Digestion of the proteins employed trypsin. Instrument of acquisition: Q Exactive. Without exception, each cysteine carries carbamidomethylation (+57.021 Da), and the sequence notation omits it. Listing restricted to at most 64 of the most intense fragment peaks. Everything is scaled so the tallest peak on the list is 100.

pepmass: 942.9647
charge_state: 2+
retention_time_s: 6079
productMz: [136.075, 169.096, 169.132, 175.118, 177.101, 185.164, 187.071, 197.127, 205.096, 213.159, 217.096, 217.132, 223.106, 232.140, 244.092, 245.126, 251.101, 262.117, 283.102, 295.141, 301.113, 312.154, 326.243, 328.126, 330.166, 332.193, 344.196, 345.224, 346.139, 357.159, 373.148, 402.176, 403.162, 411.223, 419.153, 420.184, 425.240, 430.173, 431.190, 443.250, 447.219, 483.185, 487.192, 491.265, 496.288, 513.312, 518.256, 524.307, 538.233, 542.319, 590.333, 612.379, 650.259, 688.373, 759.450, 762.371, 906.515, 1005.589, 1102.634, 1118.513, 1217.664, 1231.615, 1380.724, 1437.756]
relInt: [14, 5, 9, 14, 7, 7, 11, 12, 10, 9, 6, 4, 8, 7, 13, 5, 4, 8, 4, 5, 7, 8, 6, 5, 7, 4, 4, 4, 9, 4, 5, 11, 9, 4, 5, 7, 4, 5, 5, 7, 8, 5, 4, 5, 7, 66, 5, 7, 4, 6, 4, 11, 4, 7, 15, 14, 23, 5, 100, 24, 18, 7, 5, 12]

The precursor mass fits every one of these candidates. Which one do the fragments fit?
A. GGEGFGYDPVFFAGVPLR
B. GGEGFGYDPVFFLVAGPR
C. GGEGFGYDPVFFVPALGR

Best fit: C

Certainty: confident, 99%
Annotation: 1102.634 y10, 513.312 y5, 906.515 y8, 1217.664 y11, 759.450 y7, 175.118 y1, 136.075 Y immonium, 244.092 b3, 197.127 internal PV, 1437.756 y13, 187.071 internal GE, 612.379 y6, 205.096 internal GF, 169.132 internal PV-CO, 262.117 internal GFG, 312.154 internal DPV, 496.288 y5-NH3, 177.101 internal GF-CO, 232.140 y2, 301.113 b4, 1380.724 y12, 295.141 internal FF, 169.096 internal PA, 483.185 internal FGYD, 491.265 internal PVFF, 430.173 b5-H2O, 1005.589 y9, 345.224 y3, 344.196 internal PVF, 487.192 b6-H2O, 590.333 internal PVFFV, 283.102 b4-H2O, 650.259 b7-H2O